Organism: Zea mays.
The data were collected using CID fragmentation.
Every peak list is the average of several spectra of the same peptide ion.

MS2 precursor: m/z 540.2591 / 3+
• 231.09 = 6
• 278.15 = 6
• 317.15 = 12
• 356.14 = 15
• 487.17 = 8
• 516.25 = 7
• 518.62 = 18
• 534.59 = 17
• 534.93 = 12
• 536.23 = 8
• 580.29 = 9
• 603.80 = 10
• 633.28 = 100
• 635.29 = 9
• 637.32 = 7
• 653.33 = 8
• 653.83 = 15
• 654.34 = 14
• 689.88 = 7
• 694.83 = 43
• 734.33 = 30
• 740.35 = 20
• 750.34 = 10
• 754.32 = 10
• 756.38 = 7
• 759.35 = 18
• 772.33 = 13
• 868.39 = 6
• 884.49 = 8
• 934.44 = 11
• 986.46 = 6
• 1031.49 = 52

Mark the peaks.
278.15	y_2
536.23	y_4
633.28	y_5
317.15	y_5²⁺
734.33	y_6
934.44	y_8
1031.49	y_9
516.25	y_9²⁺
580.29	y_10²⁺
637.32	y_11²⁺
694.83	y_12²⁺
759.35	y_13²⁺
231.09	b_2
772.33	b_7
986.46	b_9
750.34	y_13-H2O²⁺
754.32	b_7-H2O
868.39	b_8-NH3
356.14	internal-PEE
487.17	internal-PEEM

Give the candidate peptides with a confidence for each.
1. TEDNKPSLTPEEMK [0.99]

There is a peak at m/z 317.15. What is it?
m/z 317.15 is y_5²⁺: the last 5 residues (PEEMK), charge 2+.

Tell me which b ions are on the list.
b2, b7 and b9.